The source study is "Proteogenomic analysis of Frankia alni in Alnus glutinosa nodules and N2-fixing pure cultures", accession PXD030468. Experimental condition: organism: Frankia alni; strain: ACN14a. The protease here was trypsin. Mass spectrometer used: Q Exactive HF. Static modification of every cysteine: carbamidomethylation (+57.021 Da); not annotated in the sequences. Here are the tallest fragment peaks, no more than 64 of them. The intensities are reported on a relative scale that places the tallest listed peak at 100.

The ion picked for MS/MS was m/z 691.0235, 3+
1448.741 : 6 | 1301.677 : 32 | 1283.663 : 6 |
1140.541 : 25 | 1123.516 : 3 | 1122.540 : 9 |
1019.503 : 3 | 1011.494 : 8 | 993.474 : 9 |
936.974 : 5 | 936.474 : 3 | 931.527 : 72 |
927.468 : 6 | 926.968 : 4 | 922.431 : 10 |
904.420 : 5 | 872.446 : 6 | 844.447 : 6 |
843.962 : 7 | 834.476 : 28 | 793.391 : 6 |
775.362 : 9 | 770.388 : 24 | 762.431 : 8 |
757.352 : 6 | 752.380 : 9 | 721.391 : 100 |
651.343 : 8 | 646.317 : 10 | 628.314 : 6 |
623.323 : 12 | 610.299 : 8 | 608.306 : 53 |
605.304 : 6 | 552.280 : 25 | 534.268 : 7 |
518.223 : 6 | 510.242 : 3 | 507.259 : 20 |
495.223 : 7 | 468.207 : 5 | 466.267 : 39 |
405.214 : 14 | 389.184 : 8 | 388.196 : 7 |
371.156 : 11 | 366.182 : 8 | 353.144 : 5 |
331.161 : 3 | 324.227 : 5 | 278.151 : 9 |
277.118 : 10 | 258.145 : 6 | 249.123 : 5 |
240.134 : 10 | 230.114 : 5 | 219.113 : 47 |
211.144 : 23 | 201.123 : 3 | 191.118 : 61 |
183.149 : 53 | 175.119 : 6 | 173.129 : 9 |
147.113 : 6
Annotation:
- y1, 147.113
- y2, 278.151
- y4, 507.259
- y5, 608.306
- y6, 721.391
- y7, 834.476
- y8, 931.527
- y8++, 466.267
- y12, 1301.677
- y12++, 651.343
- y13, 1448.741
- b2, 219.113
- b3, 366.182
- b4, 495.223
- b5, 623.323
- b6, 770.388
- b9, 1011.494
- b10, 1140.541
- y3-NH3, 389.184
- y12-H2O, 1283.663
- y15-H2O++, 844.447
- b5-H2O, 605.304
- b6-H2O, 752.380
- b9-H2O, 993.474
- b10-NH3, 1123.516
- a2, 191.118
- PL-CO internal, 183.149
- PL internal, 211.144
- TQ internal, 230.114
- EK-H2O internal, 240.134
- FE-CO internal, 249.123
- EK internal, 258.145
- FE internal, 277.118
- PLL internal, 324.227
- TTQ internal, 331.161
- PGSQ[+0.9840] internal, 371.156
- FEK internal, 405.214
- PGSQ[+0.9840]P internal, 468.207
- FEKF internal, 552.280
Proposed peptide: FAFEKFPGSQ[+0.9840]PLLTTQMK [tentative] / FAFEKFPGSQ[+0.9840]PILTTQMK [tentative]
Precursor neutral mass: 2070.049 Da